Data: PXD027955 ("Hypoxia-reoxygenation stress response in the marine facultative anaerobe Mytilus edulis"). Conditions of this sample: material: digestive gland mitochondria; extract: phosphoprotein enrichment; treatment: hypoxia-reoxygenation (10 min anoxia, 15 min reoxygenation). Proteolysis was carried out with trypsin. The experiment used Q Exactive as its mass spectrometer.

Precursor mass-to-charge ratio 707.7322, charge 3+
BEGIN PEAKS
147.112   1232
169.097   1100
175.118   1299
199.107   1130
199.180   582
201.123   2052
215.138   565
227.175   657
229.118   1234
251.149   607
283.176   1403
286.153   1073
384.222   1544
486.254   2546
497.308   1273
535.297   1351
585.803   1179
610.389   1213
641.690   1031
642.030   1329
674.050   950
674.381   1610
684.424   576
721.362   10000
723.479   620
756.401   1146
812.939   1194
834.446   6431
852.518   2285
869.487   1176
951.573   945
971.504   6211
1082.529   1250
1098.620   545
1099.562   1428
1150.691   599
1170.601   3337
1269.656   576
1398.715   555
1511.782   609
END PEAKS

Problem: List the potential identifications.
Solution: TPK(cam)LILEVAQHLGENFVR 0.90

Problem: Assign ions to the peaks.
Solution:
175.118  y(1)+
199.107  b(2)+
199.180  int(LI-CO)
201.123  int(EV-CO)
227.175  int(LI)
229.118  int(EV)
251.149  int(HL)
283.176  int(PK(cam))
384.222  b(3)+
486.254  y(8)++
497.308  b(4)+
535.297  y(4)+
585.803  y(10)++
610.389  b(5)+
674.050  y(17)+++
674.381  y(17)+++ isotope
721.362  y(6)+
723.479  b(6)+
756.401  y(13)++
812.939  y(14)++
834.446  y(7)+
852.518  b(7)+
869.487  y(15)++
951.573  b(8)+
971.504  y(8)+
1082.529  y(9)-NH3+
1099.562  y(9)+
1150.691  b(10)+
1170.601  y(10)+
1269.656  y(11)+
1398.715  y(12)+
1511.782  y(13)+